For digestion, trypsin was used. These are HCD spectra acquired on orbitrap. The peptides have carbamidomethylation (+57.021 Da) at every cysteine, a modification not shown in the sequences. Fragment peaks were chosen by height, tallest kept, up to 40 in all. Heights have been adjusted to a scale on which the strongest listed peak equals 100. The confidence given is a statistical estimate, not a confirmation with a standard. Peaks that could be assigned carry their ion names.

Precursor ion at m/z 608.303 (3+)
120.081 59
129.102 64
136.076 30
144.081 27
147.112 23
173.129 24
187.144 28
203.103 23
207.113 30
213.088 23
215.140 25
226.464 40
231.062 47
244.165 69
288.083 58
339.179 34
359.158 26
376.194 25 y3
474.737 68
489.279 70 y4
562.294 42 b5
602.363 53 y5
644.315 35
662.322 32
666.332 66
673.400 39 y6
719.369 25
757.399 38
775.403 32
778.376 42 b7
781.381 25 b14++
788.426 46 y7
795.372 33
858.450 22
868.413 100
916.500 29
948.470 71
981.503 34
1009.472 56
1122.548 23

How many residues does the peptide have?
Peptide length = 16 residues.

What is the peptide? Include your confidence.
HPDLVSEEQDALLNSR
How sure: 99%

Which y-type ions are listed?
y3, y4, y5, y6 and y7.

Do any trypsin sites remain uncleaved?
Zero missed sites.